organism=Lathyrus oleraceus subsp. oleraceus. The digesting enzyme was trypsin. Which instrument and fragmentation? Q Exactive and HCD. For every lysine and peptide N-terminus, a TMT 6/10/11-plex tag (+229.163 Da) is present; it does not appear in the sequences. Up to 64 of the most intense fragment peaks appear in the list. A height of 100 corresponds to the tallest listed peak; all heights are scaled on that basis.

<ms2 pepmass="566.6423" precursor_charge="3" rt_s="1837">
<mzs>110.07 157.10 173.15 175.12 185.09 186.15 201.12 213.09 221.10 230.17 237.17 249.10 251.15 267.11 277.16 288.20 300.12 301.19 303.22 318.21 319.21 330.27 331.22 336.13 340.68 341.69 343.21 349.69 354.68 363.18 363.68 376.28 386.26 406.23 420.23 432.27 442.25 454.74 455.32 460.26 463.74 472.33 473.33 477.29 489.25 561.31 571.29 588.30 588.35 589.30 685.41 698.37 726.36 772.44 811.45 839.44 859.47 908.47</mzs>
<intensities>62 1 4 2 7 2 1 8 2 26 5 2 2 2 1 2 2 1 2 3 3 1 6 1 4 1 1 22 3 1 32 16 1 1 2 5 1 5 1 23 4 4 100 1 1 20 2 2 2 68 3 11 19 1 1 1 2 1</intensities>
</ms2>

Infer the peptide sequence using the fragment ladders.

The precursor's neutral mass is 1696.905 Da, given m/z 566.6423 and charge 3+.

Beginning at water plus a proton (19.018), read the y ions from the C-terminus:
y1 376.28: +357.26 = K(+229.16)
y2 473.33: +97.05 = P
y3 588.35: +115.02 = D
y4 685.41: +97.06 = P
y5 772.44: +87.03 = S
y6 859.47: +87.03 = S
Remainder from the last y ion to MH+: 838.44 = a stretch that the mass alone does not identify

With a proton (1.007) as the starting point, the b ladder from the N-terminus reads:
b1 331.22: +330.21 = T with the terminal +229.16
b2 460.26: +129.04 = E
b3 589.30: +129.04 = E
b4 726.36: +137.06 = H
b5 839.44: +113.08 = L/I

Result: TEEHLSSPDPK, 1696.904 Da (calculated). The masses do not tell L from I, so that choice is not read from the ladders.

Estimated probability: 0.99
Identified fragments: 376.28 = y(1), 473.33 = y(2), 237.17 = y(2)(2+), 588.35 = y(3), 685.41 = y(4), 343.21 = y(4)(2+), 772.44 = y(5), 859.47 = y(6), 331.22 = b(1), 460.26 = b(2), 589.30 = b(3), 726.36 = b(4), 363.68 = b(4)(2+), 839.44 = b(5), 420.23 = b(5)(2+), 463.74 = b(6)(2+), 455.32 = y(2)-H2O, 442.25 = b(2)-H2O, 571.29 = b(3)-H2O, 354.68 = b(4)-H2O(2+), 908.47 = b(6)-H2O, 454.74 = b(6)-H2O(2+), 303.22 = a(1), 432.27 = a(2), 561.31 = a(3), 698.37 = a(4), 811.45 = a(5), 157.10 = SP-CO internal, 185.09 = SP internal, 201.12 = LS internal, 213.09 = PD internal, 249.10 = EH-H2O internal, 251.15 = HL internal, 267.11 = EH internal, 300.12 = SPD internal, 110.07 = imm. H, 230.17 = whole tag